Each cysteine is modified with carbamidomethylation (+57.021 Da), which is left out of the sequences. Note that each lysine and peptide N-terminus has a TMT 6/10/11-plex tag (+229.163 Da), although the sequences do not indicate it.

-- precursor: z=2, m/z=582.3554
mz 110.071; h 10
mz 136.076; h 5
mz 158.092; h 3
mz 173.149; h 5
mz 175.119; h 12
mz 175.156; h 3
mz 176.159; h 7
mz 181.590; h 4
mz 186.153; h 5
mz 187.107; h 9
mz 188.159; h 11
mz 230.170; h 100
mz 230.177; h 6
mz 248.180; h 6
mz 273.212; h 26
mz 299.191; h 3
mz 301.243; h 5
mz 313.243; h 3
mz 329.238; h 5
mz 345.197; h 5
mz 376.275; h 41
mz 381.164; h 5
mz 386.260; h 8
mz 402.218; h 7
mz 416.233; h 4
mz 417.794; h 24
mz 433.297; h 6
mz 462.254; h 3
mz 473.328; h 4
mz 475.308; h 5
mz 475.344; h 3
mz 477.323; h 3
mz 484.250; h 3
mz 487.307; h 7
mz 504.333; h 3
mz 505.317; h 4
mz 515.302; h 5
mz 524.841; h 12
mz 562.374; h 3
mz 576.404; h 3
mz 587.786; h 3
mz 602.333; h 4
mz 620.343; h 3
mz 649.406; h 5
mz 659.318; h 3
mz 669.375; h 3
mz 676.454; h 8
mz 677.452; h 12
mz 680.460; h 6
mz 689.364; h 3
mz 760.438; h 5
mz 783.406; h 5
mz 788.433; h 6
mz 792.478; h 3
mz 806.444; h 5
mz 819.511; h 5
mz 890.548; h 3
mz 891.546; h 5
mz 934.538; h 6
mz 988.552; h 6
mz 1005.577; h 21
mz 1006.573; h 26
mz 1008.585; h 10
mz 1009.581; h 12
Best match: DGISSVK - 99%
Mods: only the fixed ones; Molecular formula: C45[13C]8H92N10[15N]2O16; Precursor mass error: -0.1 ppm; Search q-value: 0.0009; Observed mass: 1162.696 Da; Residues whose order the peaks leave open: none
Peak identities:
  230.170 whole tag
  345.197 b1
  376.275 y1
  402.218 b2
  475.344 y2
  487.307 a3
  515.302 b3
  562.374 y3
  602.333 b4
  649.406 y4
  689.364 b5
  760.438 a6
  788.433 b6
  819.511 y6

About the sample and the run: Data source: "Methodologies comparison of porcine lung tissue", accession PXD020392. Taxonomy: Sus scrofa domesticus. Recorded for this sample: material: lung tissue; tmt mix: control and hydrogen sulfide inhalation lung samples; fraction: fraction 4. Peptides were produced with trypsin as the protease. Fragmentation: HCD; instrument: Orbitrap Fusion Lumos.